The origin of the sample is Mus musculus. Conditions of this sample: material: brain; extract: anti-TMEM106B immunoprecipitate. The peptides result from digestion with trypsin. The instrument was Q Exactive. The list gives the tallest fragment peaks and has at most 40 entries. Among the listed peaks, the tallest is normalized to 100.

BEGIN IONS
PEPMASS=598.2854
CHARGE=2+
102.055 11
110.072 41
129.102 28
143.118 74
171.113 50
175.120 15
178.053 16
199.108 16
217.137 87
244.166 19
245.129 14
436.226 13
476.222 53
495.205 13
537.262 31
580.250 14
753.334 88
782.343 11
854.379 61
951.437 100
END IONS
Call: MLPTSESSTSR [0.99]
Chemical formula: C47H82N14O20S
Error: +1.0 ppm
Bonds covered: 5 of 10
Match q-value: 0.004
Species: Mus musculus
Precursor neutral mass: 1194.556 Da
Order not fixed by the main ion series: M1-L2, S5-E6, S7-S10
What each peak is:
y1	175.120
y5	537.262
y7	753.334
y8	854.379
y9	951.437
y9++	476.222
b2	245.129
a2	217.137
int(PT-CO)	171.113
int(PT)	199.108
imm(E)	102.055